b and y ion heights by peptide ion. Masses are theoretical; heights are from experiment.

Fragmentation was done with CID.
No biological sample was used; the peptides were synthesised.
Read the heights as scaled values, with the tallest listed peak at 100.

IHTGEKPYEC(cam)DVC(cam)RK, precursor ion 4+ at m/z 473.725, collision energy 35
147.113:1 y_1
155.086:1 y_3+++
176.603:1 b_3++
205.113:2 b_4++
226.451:1 y_5+++
232.126:3 y_3++
251.150:55 b_2
255.141:1 b_7+++
269.635:1 b_5++
281.660:100 y_4++
303.214:2 y_2
309.496:1 b_8+++
333.682:1 b_6++
352.198:5 b_3
352.510:5 b_9+++
377.164:1 y_8+++
382.208:1 b_7++
409.219:1 b_4
419.189:12 y_6++
444.196:1 b_11+++
452.213:7 y_10+++
463.245:27 y_3
477.219:1 b_12+++
483.710:5 y_7++
495.227:1 y_11+++
514.234:19 y_12+++
528.261:4 b_9++
530.562:1 b_13+++
538.262:9 b_5
562.313:4 y_4
565.242:13 y_8++
582.596:13 b_14+++
593.603:38 y_14+++
608.277:2 b_10++
613.768:88 y_9++
665.790:50 b_11++
666.357:50 b_6
677.816:5 y_10++
742.337:2 y_11++
763.410:1 b_7
770.848:3 y_12++
795.340:1 b_13++
821.372:1 y_13++
837.371:1 y_6
926.473:1 b_8
966.413:1 y_7
1055.516:1 b_9
1129.476:1 y_8
1226.529:1 y_9

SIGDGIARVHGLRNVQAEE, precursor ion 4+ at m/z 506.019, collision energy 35
148.060:13 y_1
201.123:34 b_2
258.145:1 b_3
277.103:4 y_2
336.186:1 b_10+++
348.140:7 y_3
355.193:1 b_11+++
373.172:3 b_4
392.888:1 b_12+++
417.886:1 y_11+++
430.193:2 b_5
435.246:1 b_9++
469.920:100 y_12+++
476.199:2 y_4
479.751:1 y_8++
515.958:10 b_15+++
531.294:2 y_14+++
532.286:1 b_11++
543.277:1 b_6
550.301:12 y_15+++
575.267:1 y_5
576.791:7 y_10++
582.324:51 b_17+++
588.643:4 y_16+++
588.828:4 b_12++
614.314:2 b_7
645.345:6 y_18+++
666.878:3 b_13++
689.310:1 y_6
704.376:1 y_12++
723.900:1 b_14++
739.895:1 y_13++
770.416:1 b_8
773.434:5 b_15++
796.437:1 y_14++
837.463:22 b_16++
845.411:1 y_7
869.484:1 b_9
872.982:2 b_17++
882.461:1 y_16++
958.495:1 y_8
1006.543:1 b_10
1015.517:1 y_9

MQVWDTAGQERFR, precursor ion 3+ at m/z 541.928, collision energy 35
175.119:1 y_1
239.648:1 y_3++
260.106:13 b_2
304.169:1 y_4++
322.187:1 y_2
359.175:6 b_3
368.198:1 y_5++
396.709:1 y_6++
432.228:1 y_7++
478.288:1 y_3
482.752:6 y_8++
540.265:1 y_9++
545.254:1 b_4
607.331:1 y_4
633.305:44 y_10++
651.798:1 b_11++
660.281:1 b_5
682.839:100 y_11++
725.333:1 b_12++
735.390:1 y_5
746.868:14 y_12++
761.329:1 b_6
792.411:1 y_6
832.366:1 b_7
863.448:1 y_7
889.387:1 b_8
1146.488:1 b_10
1302.590:1 b_11

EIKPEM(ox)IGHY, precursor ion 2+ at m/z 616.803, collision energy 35
182.081:1 y_1
243.134:1 b_2
299.166:1 b_5++
319.140:8 y_2
371.229:3 b_3
376.162:9 y_3
383.165:1 y_6++
429.225:1 b_7++
431.692:3 y_7++
457.736:1 b_8++
489.246:6 y_4
495.739:43 y_8++
526.266:54 b_9++
552.281:51 y_9++
597.324:2 b_5
636.281:6 y_5
744.360:1 b_6
765.324:2 y_6
857.444:2 b_7
862.376:100 y_7
914.465:3 b_8
990.471:7 y_8
1051.524:2 b_9
1103.555:1 y_9